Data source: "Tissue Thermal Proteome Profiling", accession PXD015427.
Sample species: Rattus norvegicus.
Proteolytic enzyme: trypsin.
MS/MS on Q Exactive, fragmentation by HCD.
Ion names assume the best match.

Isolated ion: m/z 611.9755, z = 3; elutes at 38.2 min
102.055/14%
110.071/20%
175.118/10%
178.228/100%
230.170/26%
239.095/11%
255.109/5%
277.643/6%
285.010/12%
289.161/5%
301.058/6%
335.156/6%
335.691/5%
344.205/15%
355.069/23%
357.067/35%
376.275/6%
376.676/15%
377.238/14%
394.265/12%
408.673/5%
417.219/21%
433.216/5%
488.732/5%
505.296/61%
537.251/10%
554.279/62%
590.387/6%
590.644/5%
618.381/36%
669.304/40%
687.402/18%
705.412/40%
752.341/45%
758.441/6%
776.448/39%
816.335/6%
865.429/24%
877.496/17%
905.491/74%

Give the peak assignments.
m/z 175.118: y1 +R
m/z 289.161: y2 +N
m/z 417.219: y3 +Q
m/z 554.279: y4 +H
m/z 277.643: y4(2+)
m/z 669.304: y5 +D
m/z 335.156: y5(2+)
m/z 816.335: y6 +M(ox)
m/z 408.673: y6(2+)
m/z 377.238: b1 +(tmt)-F
m/z 505.296: b2 +Q
m/z 618.381: b3 +L
m/z 705.412: b4 +S
m/z 776.448: b5 +A
m/z 905.491: b6 +E
m/z 537.251: y4-17
m/z 752.341: y6-64
m/z 376.676: y6-64(2+)
m/z 865.429: y7-64
m/z 687.402: b4-18
m/z 758.441: b5-18
m/z 590.387: a3
m/z 877.496: a6
m/z 590.644: prec-64(3+)
m/z 102.055: imm. E
m/z 110.071: imm. H
m/z 230.170: tag ion

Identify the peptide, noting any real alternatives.
(tmt)-FQLSAEIM(ox)DHQNR (secure, 99%)